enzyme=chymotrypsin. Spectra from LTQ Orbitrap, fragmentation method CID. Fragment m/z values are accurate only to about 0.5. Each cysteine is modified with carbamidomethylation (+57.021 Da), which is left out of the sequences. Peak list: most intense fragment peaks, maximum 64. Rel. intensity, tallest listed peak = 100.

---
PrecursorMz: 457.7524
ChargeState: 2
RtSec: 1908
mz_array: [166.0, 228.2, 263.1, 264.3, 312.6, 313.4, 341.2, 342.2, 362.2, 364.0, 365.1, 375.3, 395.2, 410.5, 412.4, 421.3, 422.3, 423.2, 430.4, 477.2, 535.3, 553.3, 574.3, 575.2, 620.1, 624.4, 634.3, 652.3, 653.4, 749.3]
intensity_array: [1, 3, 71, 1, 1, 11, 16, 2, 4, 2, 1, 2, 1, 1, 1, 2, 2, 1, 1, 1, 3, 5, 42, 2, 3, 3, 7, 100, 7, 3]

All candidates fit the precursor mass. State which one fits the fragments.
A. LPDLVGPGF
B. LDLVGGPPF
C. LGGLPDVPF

Choice C, LGGLPDVPF.

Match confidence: 0.99
Fragment annotation: b3 at 228.2 | y2 at 263.1 | a4 at 313.4 | b4 at 341.2 | y3 at 362.2 | b6-18 at 535.3 | b6 at 553.3 | y5 at 574.3 | y5 iso1 at 575.2 | a7 at 624.4 | b7-18 at 634.3 | b7 at 652.3 | b7 iso1 at 653.4 | b8 at 749.3